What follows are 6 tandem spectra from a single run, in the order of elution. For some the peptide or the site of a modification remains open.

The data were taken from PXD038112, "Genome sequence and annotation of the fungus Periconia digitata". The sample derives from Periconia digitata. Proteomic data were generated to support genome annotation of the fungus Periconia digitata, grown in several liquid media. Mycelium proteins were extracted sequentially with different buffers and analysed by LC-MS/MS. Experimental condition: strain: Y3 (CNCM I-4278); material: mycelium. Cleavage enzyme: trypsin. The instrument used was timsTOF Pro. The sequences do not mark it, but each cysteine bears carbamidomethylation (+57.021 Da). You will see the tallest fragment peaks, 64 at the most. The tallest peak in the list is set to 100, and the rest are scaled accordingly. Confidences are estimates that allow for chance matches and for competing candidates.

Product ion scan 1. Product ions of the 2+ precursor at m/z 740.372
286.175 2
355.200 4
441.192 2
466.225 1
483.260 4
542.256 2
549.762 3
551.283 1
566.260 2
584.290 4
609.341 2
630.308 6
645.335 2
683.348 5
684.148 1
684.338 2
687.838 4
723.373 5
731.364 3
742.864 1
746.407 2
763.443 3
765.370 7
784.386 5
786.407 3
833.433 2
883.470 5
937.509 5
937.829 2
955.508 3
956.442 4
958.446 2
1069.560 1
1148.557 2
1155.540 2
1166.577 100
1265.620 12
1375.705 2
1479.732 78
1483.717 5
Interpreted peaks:
| m/z | ion |
|---|---|
| 584.290 | y5 |
| 683.348 | y6 |
| 784.386 | y7 |
| 883.470 | y8 |
| 1166.577 | y11 |
| 566.260 | y5-H2O |
| 1148.557 | y11-H2O |
| 286.175 | a3 |
| 731.364 | p-H2O^2 |
Candidate sequences:
1) DVVPDAVTVGQDHK	70%

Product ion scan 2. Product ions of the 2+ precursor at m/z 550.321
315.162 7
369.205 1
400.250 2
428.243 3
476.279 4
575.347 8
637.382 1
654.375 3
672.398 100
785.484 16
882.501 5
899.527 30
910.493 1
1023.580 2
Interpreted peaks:
| m/z | ion |
|---|---|
| 476.279 | y4 |
| 575.347 | y5 |
| 672.398 | y6 |
| 785.484 | y7 |
| 899.527 | y8 |
| 315.162 | b3 |
| 428.243 | b4 |
| 882.501 | y8-NH3 |
| 400.250 | a4 |
Candidate sequences:
1) SLNLPVSTLR	99%
Mods: none
Elemental formula: C48H86N14O15
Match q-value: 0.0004
Protein match: NADH dehydrogenase [ubiquinone] 1 alpha subcomplex subunit 6 (PDIGIT_LOCUS7001, A0A9W4XJ82)
Position in protein: 44-53

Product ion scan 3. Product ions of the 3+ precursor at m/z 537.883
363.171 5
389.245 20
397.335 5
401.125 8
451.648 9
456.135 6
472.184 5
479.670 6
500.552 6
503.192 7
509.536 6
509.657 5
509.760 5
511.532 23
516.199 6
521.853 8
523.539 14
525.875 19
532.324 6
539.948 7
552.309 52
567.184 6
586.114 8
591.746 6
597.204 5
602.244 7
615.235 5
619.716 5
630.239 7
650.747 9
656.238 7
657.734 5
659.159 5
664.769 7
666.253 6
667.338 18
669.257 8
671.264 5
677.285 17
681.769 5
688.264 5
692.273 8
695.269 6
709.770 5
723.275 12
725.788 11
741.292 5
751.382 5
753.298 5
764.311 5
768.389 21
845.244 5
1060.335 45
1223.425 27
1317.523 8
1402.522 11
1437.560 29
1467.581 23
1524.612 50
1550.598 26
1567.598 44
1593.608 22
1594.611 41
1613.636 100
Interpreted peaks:
| m/z | ion |
|---|---|
| 389.245 | y3 |
| 552.309 | y4 |
| 667.338 | y5 |
| 768.389 | y6 |
| 1467.581 | y12 |
| 1524.612 | y13 |
| 1060.335 | b10 |
| 725.788 | y12-NH3^2 |
Candidate sequences:
1) SGDETTSLTDYITR and an iron(III) ion in place of three protons (+52.911 Da), position not fixed by the fragments	40%

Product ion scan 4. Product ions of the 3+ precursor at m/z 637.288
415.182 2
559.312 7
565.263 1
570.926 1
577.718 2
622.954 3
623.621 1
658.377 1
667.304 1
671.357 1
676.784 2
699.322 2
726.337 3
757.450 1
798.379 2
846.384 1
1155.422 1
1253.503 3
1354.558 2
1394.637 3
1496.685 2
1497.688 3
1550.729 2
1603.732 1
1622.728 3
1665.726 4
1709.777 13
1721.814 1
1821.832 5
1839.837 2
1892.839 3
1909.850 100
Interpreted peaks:
| m/z | ion |
|---|---|
| 559.312 | y5 |
| 658.377 | y6 |
| 757.450 | y7 |
| 1394.637 | y13 |
| 1709.777 | y16 |
| 415.182 | b4 |
| 846.384 | y16-H2O^2 |
| 1909.850 | p |
Candidate sequences:
1) AEDVTPTTVADVVPESVK, carrying an iron(III) ion in place of three protons (+52.911 Da) at an undetermined site	40%

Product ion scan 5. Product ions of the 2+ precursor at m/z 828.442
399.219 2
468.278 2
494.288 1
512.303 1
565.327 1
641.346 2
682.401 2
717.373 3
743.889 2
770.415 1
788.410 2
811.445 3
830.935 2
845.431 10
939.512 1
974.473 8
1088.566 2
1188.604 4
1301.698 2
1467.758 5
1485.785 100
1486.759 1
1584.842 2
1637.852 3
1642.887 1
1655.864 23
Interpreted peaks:
| m/z | ion |
|---|---|
| 717.373 | y6 |
| 788.410 | y7 |
| 845.431 | y8 |
| 974.473 | y9 |
| 1188.604 | y11 |
| 1301.698 | y12 |
| 1485.785 | y14 |
| 1584.842 | y15 |
| 468.278 | b5 |
| 682.401 | b7 |
| 811.445 | b8 |
| 939.512 | b10 |
| 1467.758 | y14-H2O |
| 1655.864 | p |
| 399.219 | internal PSLT |
| 512.303 | internal PSLTL |
| 641.346 | internal PSLTLE |
Candidate sequences:
1) AVPSLTLEGADNELVK	99%
Mods: none
Elemental formula: C72H122N18O26
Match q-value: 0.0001
Protein match: Beta-hexosaminidase (PDIGIT_LOCUS11909, A0A9W4UMM9)
Position in protein: 42-57

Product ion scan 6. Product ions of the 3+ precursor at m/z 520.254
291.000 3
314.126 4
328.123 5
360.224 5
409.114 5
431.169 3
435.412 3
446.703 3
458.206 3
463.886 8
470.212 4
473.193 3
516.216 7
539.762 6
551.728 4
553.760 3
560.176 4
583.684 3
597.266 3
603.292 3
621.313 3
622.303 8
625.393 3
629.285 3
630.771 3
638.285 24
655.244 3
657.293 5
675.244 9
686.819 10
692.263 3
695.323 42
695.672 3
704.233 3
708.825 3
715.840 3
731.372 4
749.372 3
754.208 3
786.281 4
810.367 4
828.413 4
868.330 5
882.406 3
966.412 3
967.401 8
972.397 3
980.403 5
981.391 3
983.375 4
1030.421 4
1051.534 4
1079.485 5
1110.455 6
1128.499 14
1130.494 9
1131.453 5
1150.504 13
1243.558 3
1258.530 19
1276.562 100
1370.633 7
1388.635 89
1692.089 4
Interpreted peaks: no assignments
Candidate sequences: no confident match